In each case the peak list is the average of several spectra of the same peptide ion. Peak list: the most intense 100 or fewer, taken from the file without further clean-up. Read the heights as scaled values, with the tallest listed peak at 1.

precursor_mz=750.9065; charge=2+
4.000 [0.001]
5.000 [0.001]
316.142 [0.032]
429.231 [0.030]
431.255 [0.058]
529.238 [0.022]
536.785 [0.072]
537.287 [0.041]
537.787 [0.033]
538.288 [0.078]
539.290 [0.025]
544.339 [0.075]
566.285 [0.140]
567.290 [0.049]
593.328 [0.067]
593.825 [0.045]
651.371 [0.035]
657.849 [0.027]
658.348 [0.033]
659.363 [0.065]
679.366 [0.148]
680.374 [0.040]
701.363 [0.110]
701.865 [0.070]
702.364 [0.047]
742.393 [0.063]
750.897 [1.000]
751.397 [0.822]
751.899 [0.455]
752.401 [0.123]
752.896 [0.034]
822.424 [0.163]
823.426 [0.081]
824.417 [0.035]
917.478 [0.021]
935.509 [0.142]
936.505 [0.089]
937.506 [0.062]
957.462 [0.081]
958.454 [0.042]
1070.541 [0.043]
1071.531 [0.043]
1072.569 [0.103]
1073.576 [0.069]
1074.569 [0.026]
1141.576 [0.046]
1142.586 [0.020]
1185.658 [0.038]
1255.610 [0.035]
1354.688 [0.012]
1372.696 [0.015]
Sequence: VSELHLYDIANVK
ID confidence: 0.99
Chemical formula: C68H109N17O21; Calculated mass: 1499.7984 Da; Bond coverage: 12 of 12
Peak labels: y4 at 431.255; y5 at 544.339; y6 at 659.363; y7 at 822.424; y8 at 935.509; y9 at 1072.569; y9²⁺ at 536.785; y10 at 1185.658; y10²⁺ at 593.328; y11²⁺ at 657.849; y12²⁺ at 701.363; b3 at 316.142; b4 at 429.231; b5 at 566.285; b6 at 679.366; b8 at 957.462; b9 at 1070.541; b10 at 1141.576; b11 at 1255.610; b12 at 1354.688; b7-H2O at 824.417; a5 at 538.288; a6 at 651.371; precursor-NH3²⁺ at 742.393; precursor²⁺ at 750.897; internal-HLYD at 529.238; y9²⁺ M+1 at 537.287; y9²⁺ M+2 at 537.787; a5 M+1 at 539.290; b5 M+1 at 567.290; y10²⁺ M+1 at 593.825; y11²⁺ M+1 at 658.348; b6 M+1 at 680.374; y12²⁺ M+1 at 701.865; y12²⁺ M+2 at 702.364; precursor²⁺ M+1 at 751.397; precursor²⁺ M+2 at 751.899; precursor²⁺ M+3 at 752.401; y7 M+1 at 823.426; y8 M+1 at 936.505; y8 M+2 at 937.506; b8 M+1 at 958.454; b9 M+1 at 1071.531; y9 M+1 at 1073.576; y9 M+2 at 1074.569; b10 M+1 at 1142.586

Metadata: The material is from Zea mays. Spectra were acquired by CID fragmentation.